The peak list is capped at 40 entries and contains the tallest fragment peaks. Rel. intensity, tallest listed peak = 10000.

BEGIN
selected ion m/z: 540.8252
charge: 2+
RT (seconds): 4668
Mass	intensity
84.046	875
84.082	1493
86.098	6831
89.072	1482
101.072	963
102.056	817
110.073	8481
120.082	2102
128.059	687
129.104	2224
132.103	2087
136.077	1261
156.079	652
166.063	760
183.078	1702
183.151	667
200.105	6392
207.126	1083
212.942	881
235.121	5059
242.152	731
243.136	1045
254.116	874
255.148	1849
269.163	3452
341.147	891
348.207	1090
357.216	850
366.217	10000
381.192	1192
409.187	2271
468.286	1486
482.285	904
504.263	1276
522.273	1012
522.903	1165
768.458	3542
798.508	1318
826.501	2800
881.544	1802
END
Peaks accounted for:
110.073,immonium H
86.098,immonium L/I
200.105,b2
768.458,y6
826.501,b7
120.082,immonium F
255.148,y2
881.544,y7
183.078,b2-NH3
798.508,a7
101.072,immonium Q
482.285,b8++
84.046,immonium Q-NH3
242.152,internal QL
Match: AQLPRIFHV
Estimated confidence: 99%
Not ruled out: none close
PTMs: none; Mass error: +11.0 ppm; Matched intensity: 47%; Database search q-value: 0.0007; Protein: Phosphoenolpyruvate carboxykinase [GTP], mitochondrial (PCK2, Q16822); Residues: 524-532; Stretches of unproven order: A1-Q2, P4-F7

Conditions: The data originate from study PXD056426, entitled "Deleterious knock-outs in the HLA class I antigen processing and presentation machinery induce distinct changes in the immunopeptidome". Organism: Homo sapiens. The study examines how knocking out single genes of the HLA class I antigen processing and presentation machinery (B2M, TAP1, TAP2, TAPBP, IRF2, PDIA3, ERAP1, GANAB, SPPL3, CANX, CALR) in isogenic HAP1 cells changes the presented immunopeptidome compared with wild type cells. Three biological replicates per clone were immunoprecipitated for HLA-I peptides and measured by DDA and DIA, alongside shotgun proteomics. Enzyme: none (no digestion step). Instrument: Q Exactive HF (fragmentation by HCD).